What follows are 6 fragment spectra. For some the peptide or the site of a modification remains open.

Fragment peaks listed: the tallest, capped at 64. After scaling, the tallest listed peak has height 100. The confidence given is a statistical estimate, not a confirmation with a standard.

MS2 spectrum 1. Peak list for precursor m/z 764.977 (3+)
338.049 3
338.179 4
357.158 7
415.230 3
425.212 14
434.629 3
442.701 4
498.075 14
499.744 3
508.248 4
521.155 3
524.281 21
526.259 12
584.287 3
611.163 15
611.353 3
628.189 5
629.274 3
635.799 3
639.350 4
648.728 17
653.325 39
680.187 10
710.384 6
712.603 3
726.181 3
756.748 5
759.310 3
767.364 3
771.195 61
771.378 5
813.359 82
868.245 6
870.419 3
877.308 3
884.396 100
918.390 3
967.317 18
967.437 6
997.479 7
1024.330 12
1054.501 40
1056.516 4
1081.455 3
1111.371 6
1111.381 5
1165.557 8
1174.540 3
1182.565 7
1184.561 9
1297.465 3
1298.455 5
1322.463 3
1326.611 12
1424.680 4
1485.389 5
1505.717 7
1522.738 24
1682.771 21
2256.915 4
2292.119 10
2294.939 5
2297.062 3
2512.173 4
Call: C[Cysteinyl]DC[Carbamidomethyl]IC[Carbamidomethyl]PVGSQGLAC[Carbamidomethyl]EVSYR (confidence 0.90)
Theoretical neutral mass: 2291.9102 Da
Backbone bonds with an ion: 16 of 18
Order not shown by the fragments: C1-D2, Y18-R19
Peak assignments:
  338.179 y2
  425.212 y3
  524.281 y4
  653.325 y5
  813.359 y6
  884.396 y7
  442.701 y7++
  997.479 y8
  1054.501 y9
  1182.565 y10
  1326.611 y12
  1522.738 y14
  1682.771 y15
  338.049 b2
  498.075 b3
  611.163 b4
  771.195 b5
  868.245 b6
  967.317 b7
  1024.330 b8
  1111.371 b9
  1505.717 y14-NH3
  759.310 precursor-NH3+++
  357.158 internal C[Carbamidomethyl]PV

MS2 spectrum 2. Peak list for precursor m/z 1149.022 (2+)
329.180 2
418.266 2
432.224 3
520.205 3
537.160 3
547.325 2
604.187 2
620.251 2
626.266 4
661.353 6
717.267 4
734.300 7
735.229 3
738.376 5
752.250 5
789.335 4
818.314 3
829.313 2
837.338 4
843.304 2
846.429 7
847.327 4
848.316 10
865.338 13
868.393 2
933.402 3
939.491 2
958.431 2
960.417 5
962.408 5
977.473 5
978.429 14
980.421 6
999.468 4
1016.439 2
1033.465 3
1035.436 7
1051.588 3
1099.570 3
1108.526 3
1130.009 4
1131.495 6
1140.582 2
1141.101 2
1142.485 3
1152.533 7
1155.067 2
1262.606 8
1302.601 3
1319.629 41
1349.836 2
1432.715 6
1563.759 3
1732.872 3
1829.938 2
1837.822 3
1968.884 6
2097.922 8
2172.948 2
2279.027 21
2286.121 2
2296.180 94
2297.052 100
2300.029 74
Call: ISQMC[Carbamidomethyl]NMLGLGDMNADQLASK (confidence 0.99)
Theoretical neutral mass: 2296.0320 Da
Backbone bonds with an ion: 11 of 20
Termini: one end was not made by the enzyme
Order not shown by the fragments: I1-Q3, L10-D12, N14-A15, D16-Q17, L18-K21
Peak assignments:
  418.266 y4
  661.353 y6
  846.429 y8
  977.473 y9
  1262.606 y12
  1319.629 y13
  1432.715 y14
  1563.759 y15
  1837.822 y17
  1968.884 y18
  329.180 b3
  620.251 b5
  734.300 b6
  865.338 b7
  978.429 b8
  1035.436 b9
  1302.601 y13-NH3
  717.267 b6-NH3
  847.327 b7-H2O
  848.316 b7-NH3
  960.417 b8-H2O
  1131.495 b10-NH3
  837.338 a7
  2297.052 precursor
  537.160 internal MC[Carbamidomethyl]NM

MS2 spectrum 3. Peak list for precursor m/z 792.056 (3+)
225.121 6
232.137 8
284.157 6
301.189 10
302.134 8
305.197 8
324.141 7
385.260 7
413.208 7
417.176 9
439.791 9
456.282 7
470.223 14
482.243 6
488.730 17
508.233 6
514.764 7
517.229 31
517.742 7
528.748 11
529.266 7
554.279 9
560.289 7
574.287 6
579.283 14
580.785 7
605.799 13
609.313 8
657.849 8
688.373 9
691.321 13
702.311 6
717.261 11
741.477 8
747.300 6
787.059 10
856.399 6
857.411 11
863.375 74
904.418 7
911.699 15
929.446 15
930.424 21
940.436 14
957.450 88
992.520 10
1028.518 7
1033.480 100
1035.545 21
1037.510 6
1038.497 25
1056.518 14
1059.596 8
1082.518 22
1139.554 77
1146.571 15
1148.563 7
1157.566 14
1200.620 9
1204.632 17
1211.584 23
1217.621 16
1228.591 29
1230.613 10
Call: [Delta:H(2)C(2)]-ALC[Carbamidomethyl]DRDVTVTAIGIGDMFHEK (confidence 0.80)
Peak assignments:
  413.208 y3
  560.289 y4
  691.321 y5
  863.375 y7
  488.730 y8++
  1033.480 y9
  1146.571 y10
  1217.621 y11
  609.313 y11++
  1082.518 y19++
  856.399 b7
  957.450 b8
  1056.518 b9
  1157.566 b10
  579.283 b10++
  1228.591 b11
  508.233 y9-H2O++
  940.436 b8-NH3
  470.223 b8-H2O++
  1038.497 b9-H2O
  1139.554 b10-H2O
  1211.584 b11-NH3
  605.799 b11-H2O++
  1028.518 a9

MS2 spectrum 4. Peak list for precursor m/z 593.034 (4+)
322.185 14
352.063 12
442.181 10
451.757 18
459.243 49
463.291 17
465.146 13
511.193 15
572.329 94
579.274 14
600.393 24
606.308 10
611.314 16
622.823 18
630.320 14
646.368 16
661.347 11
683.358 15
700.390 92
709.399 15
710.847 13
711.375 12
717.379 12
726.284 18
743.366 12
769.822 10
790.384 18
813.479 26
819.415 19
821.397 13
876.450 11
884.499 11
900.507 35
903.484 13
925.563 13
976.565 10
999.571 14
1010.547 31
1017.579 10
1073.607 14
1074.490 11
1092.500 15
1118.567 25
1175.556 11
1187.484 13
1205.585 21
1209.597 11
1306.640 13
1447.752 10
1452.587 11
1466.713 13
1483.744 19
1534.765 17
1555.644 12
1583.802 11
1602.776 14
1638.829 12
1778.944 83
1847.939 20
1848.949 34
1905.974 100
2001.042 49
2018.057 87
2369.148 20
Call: C[Cysteinyl]ELGPLHQQESQSLQLHFR (confidence 0.90)
Theoretical neutral mass: 2368.1052 Da
Backbone bonds with an ion: 11 of 18
Order not shown by the fragments: C1-E2, P5-L6, H7-Q9, E10-Q12, F18-R19
Peak assignments:
  322.185 y2
  459.243 y3
  572.329 y4
  700.390 y5
  813.479 y6
  900.507 y7
  622.823 y10++
  819.415 y13++
  1847.939 y15
  2018.057 y17
  352.063 b2
  465.146 b3
  683.358 y5-NH3
  1010.547 y8-H2O
  1483.744 y12-NH3
  2001.042 y17-NH3
  1452.587 b12-NH3
  769.822 b13-H2O++
  1848.949 y15 isotope

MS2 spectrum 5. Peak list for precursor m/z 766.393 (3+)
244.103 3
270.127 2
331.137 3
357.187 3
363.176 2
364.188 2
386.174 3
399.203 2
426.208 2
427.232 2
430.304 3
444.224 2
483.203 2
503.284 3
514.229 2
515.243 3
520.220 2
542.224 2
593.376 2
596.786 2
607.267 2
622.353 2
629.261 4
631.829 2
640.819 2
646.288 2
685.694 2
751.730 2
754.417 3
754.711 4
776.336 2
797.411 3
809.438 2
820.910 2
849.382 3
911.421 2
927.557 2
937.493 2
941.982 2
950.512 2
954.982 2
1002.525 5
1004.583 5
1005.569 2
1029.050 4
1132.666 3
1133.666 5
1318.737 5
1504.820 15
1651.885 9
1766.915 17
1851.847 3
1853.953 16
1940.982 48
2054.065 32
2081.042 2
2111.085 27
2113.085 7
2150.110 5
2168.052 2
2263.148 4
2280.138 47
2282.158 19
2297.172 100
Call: WGLSSDFWGEKPNLSYIIGK (confidence 0.99)
Theoretical neutral mass: 2296.1528 Da
Backbone bonds with an ion: 12 of 19
Termini: one end was not made by the enzyme
Order not shown by the fragments: G9-E10, P12-S15, I17-K20
Peak assignments:
  430.304 y4
  593.376 y5
  1004.583 y9
  1132.666 y10
  1318.737 y12
  1504.820 y13
  1651.885 y14
  1766.915 y15
  1853.953 y16
  1940.982 y17
  2054.065 y18
  2111.085 y19
  357.187 b3
  444.224 b4
  646.288 b6
  622.353 y11-H2O++
  426.208 b4-H2O
  2297.172 precursor
  364.188 internal LSY
  520.220 internal FWGE

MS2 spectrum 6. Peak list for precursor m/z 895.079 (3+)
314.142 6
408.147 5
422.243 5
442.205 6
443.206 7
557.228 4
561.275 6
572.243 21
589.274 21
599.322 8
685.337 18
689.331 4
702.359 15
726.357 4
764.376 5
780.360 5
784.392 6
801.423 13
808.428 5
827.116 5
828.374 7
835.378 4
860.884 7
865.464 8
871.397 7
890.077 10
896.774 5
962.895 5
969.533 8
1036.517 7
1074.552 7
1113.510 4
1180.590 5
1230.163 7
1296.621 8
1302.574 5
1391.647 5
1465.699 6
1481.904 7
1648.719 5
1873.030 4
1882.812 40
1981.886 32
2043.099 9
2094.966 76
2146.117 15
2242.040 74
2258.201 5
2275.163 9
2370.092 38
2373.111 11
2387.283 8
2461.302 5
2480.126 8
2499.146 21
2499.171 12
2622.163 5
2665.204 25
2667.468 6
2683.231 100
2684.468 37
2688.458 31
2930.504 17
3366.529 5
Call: ANQQFLVYC[Carbamidomethyl]EIDGSGNGWTVFQK and a sodium ion in place of a proton (+21.982 Da), position not fixed by the fragments (confidence 0.90)
Peak assignments:
  422.243 y3
  808.428 y6
  865.464 y7
  1036.517 y9
  1180.590 y11
  780.360 y14++
  1882.812 y16
  1981.886 y17
  2094.966 y18
  2242.040 y19
  2370.092 y20
  871.397 y22+++
  314.142 b3
  442.205 b4
  589.274 b5
  702.359 b6
  801.423 b7
  2480.126 y21-H2O
  572.243 b5-NH3
  685.337 b6-NH3
  784.392 b7-NH3
  2683.231 precursor

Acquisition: Origin (species): Homo sapiens. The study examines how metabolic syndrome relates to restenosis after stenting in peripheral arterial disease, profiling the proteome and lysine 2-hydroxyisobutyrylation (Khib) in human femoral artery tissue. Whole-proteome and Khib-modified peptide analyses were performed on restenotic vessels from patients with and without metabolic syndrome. The proteins underwent trypsin digestion. Instrument used: timsTOF Pro. These are deconvoluted peaks, so an ion of higher charge, the precursor included, can appear at its 1+ m/z.